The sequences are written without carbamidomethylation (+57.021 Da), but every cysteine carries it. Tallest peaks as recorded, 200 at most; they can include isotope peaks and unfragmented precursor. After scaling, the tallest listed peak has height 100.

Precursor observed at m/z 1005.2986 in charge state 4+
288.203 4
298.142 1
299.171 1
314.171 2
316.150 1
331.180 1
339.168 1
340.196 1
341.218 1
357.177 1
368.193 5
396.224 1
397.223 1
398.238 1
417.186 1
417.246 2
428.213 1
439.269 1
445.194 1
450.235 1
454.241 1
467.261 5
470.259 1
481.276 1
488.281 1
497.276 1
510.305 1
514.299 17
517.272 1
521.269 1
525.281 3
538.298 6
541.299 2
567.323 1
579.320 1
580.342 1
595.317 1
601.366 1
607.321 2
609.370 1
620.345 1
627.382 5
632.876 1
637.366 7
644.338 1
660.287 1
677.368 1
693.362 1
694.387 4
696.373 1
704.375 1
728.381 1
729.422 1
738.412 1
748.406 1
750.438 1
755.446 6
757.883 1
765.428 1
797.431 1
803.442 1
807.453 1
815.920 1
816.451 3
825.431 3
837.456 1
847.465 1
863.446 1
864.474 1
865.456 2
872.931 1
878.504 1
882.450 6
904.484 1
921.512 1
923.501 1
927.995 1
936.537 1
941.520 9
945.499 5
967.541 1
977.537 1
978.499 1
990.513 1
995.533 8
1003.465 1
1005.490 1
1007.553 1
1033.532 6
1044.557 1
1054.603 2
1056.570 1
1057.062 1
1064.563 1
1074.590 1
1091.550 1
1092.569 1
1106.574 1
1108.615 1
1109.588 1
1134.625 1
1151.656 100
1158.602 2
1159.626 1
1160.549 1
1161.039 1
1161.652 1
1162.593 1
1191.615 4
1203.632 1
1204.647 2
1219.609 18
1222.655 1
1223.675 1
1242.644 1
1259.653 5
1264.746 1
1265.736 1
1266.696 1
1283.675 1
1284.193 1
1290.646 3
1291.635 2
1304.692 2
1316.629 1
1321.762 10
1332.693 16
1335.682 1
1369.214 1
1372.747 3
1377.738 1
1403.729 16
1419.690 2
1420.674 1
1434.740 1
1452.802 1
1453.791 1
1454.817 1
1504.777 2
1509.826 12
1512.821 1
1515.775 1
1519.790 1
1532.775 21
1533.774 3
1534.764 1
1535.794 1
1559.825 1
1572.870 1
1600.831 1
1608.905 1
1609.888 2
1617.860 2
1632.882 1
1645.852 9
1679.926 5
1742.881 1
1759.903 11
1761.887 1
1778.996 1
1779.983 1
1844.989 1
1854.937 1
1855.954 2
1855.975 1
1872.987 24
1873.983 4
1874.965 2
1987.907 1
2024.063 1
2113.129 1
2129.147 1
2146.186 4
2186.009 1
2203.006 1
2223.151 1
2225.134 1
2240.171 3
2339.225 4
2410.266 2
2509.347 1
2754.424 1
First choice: LQVEHPVTEWIAEINLPAAQVAVGMGIPLWQIPEIR
Chance of being right: 50%
Also possible: LQVEHPVTEWIAEINLPAAQVAVGMGIPLWQIPELR, probability 50%
Measured neutral mass: 4017.165 Da
Fragment assignments, assuming the first: y2 288.203, internal AQV 299.171, internal IAE 314.171, internal QVE-18 339.168, b3 341.218, internal QVE 357.177, internal PAAQ 368.193, internal NLPA 396.224, internal PLW 397.223, internal QVAV 398.238, y3 417.246, internal AEIN 428.213, internal PAAQV 467.261, b4 470.259, y4-17 497.276, internal IPLW 510.305, y4 514.299, b9(2+) 517.272, internal PLWQ 525.281, internal PAAQVA 538.298, y9-18(2+) 567.323, b5 607.321, y5-18 609.370, y5 627.382, y10(2+) 632.876, b12-18(2+) 693.362, b6 704.375, y6-17 738.412, y6 755.446, b13-18(2+) 757.883, b7 803.442, b8 904.484, y7-18 923.501, b16-18(2+) 927.995, y7 941.520, b9 1033.532, y8 1054.603, y9-17 1134.625, y9 1151.656, a10 1191.615, b10 1219.609, y10 1264.746, b24(2+) 1283.675, a11 1304.692, y11 1321.762, b11 1332.693, b26-17(2+) 1369.214, b12 1403.729, y12 1452.802, a13 1504.777, y13 1509.826, b13 1532.775, b13 13C 1533.774, y14 1608.905, a14 1617.860, b14 1645.852, y15 1679.926, b15-17 1742.881, b15 1759.903, y16 1778.996, a16 1844.989, b16-17 1855.954, b16 1872.987, b16 13C 1873.983, b18-17 2024.063, y20-17 2129.147, y20 2146.186, b20-17 2223.151, b20 2240.171, b21 2339.225, b22 2410.266, b23 2509.347, b26 2754.424

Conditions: The analysed material came from Arabidopsis thaliana. Proximity labeling (TurboID) was used to identify proteins near the glutaredoxin-like protein ROXY9/CEPD in Arabidopsis roots, to understand how CEPDs activate nitrogen starvation response genes through TGA1/TGA4 transcription factors. Roots from UBQ10:HA2-TurboID-ROXY9 lines (cepd quadruple mutant background) and a UBQ10:HA2-TurboID control line, grown under full-nutrition or full-to-low nitrogen transfer regimes, were biotin-labeled in 4 independent experiments. Sample conditions: strain: Col-0; material: root; treatment: biotin 150 µM, 1 h; extract: streptavidin pull-down of biotinylated proteins. The protease used was trypsin. Instrument: Q Exactive HF. Charge deconvolution was applied to those fragments whose charge was readable.